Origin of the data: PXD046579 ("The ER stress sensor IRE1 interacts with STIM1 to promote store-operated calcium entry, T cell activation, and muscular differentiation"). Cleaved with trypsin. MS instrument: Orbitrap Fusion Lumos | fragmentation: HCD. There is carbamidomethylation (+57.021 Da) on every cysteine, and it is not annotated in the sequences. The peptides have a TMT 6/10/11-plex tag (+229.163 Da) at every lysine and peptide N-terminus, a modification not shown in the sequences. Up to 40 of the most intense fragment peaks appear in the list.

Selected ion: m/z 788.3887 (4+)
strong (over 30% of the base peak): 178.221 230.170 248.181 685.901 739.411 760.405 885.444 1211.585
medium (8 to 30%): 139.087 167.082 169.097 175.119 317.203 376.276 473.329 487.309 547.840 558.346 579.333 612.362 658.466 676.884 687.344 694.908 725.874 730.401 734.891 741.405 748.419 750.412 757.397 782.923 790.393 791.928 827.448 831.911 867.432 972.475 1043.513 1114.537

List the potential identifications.
* AKPAAQS[Phospho]EEETATSPAASPTPQSAER, probability 0.99

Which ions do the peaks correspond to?
y1 = 175.119 | tag ion = 230.170 | b7-H3PO4^2 = 547.840 | b8-H3PO4^2 = 612.362 | b2 = 658.466 | b9-H3PO4^2 = 676.884 | y6 = 687.344 | b9^2 = 725.874 | b10-H3PO4^2 = 741.405 | b10^2 = 790.393 | b11-H3PO4^2 = 791.928 | b12-H3PO4^2 = 827.448 | b11-H2O^2 = 831.911 | y8-H2O = 867.432 | y8 = 885.444 | y9 = 972.475 | y10 = 1043.513

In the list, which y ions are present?
y1, y6, y8, y9 and y10.

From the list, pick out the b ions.
b2, b9 and b10.

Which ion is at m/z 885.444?
Peak m/z 885.444 -> y8: the last 8 residues (PTPQSAER), charge 1+.

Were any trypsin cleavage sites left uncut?
No site was missed.